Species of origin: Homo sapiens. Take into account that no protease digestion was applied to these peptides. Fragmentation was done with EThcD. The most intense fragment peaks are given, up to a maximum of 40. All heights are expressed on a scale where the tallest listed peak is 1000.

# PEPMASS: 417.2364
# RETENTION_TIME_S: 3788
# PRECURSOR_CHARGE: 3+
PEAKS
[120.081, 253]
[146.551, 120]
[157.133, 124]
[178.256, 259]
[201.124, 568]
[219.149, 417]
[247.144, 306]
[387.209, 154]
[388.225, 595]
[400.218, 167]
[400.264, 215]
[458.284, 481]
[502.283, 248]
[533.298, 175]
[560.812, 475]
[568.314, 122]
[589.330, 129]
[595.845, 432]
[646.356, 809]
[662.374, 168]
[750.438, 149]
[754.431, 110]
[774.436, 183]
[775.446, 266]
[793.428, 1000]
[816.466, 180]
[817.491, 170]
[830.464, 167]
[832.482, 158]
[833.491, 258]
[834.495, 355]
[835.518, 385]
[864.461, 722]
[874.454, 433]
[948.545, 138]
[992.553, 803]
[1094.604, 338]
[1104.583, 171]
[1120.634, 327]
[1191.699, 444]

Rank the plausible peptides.
FVIDPGFAKQK
Estimated confidence: confident

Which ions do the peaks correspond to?
775.446: y7
388.225: y7^2+
502.283: y9^2+
458.284: z4
662.374: z6
874.454: z8
247.144: b2
589.330: c5
646.356: c6
793.428: c7
864.461: c8
992.553: c9
560.812: c10^2+
219.149: a2
120.081: Imm-F

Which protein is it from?
ATP-dependent RNA helicase DHX15 (DHX15, O43143), residues 435 to 445.

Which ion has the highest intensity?
m/z 793.428 represents c7, namely the first 7 residues (FVIDPGF), charge 1+.